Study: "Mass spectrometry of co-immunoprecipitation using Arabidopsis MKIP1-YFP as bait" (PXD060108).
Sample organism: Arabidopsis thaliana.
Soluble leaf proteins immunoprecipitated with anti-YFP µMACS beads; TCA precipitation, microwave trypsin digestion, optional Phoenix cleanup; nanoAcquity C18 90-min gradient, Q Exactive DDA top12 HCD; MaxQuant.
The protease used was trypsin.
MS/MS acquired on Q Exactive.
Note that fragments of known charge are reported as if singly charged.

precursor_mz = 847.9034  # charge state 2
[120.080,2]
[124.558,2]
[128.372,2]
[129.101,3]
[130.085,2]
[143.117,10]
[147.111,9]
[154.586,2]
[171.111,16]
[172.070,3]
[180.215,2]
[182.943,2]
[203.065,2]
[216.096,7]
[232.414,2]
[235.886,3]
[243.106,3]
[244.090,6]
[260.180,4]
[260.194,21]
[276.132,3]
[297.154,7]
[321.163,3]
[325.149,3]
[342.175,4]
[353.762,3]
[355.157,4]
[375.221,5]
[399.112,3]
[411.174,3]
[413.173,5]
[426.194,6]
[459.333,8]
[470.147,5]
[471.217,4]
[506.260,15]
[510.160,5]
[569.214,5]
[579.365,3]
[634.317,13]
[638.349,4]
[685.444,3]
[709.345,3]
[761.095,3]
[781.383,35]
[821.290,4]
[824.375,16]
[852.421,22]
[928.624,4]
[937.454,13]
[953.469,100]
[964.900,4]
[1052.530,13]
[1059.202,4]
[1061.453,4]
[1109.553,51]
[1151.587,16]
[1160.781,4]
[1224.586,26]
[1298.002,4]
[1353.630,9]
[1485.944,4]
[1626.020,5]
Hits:
  VAGNEDGVTAFQMDIK	almost certain
Formula: C72H115N19O26S | Error: -3.5 ppm | Backbone bonds with an ion: 13 of 15 | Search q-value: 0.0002
Annotation:
- y(1), 147.111
- y(2), 260.194
- y(3), 375.221
- y(4), 506.260
- y(5), 634.317
- y(6), 781.383
- y(7), 852.421
- y(8), 953.469
- y(9), 1052.530
- y(10), 1109.553
- y(11), 1224.586
- y(12), 1353.630
- b(2), 171.111
- b(4), 342.175
- b(5), 471.217
- y(1)-18, 129.101
- y(1)-17, 130.085
- b(4)-17, 325.149
- b(6)-17, 569.214
- a(2), 143.117
- internal GN, 172.070
- internal NE-28, 216.096
- internal AGN, 243.106
- internal NE, 244.090
- internal FQ, 276.132
- F immonium, 120.080